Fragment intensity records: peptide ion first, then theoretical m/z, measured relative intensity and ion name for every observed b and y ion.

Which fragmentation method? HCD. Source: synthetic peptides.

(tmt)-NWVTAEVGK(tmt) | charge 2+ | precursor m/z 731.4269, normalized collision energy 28
344.213 | 84 = b1
376.276 | 37 = y1
433.297 | 73 = y2
530.292 | 81 = b2
532.366 | 59 = y3
629.361 | 89 = b3
661.408 | 40 = y4
730.409 | 44 = b4
801.446 | 30 = b5
833.493 | 100 = y6
930.488 | 38 = b6
932.561 | 44 = y7
1029.557 | 22 = b7
1086.578 | 5 = b8
1118.641 | 23 = y8

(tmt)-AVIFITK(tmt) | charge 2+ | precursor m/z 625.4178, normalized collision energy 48
301.207 | 100 = b1
376.276 | 25 = y1
400.276 | 87 = b2
477.323 | 32 = y2
513.360 | 50 = b3
590.407 | 11 = y3
660.428 | 26 = b4
737.476 | 11 = y4
773.512 | 4 = b5
850.560 | 5 = y5
949.628 | 1 = y6

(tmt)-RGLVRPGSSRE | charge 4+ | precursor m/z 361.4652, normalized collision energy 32
148.060 | 10 = y1
193.639 | 19 = b1^2
222.150 | 11 = b2^2
271.187 | 37 = b5^3
278.692 | 25 = b3^2
304.162 | 7 = y2
316.654 | 28 = y6^2
322.545 | 6 = b7^3
328.226 | 48 = b4^2
351.556 | 6 = b8^3
380.566 | 15 = b9^3
391.194 | 32 = y3
394.704 | 16 = y7^2
444.238 | 96 = y8^2
478.226 | 77 = y4
500.780 | 19 = y9^2
529.291 | 36 = y10^2
535.247 | 91 = y5
556.377 | 6 = b3
570.346 | 10 = b9^2
632.300 | 100 = y6
655.445 | 7 = b4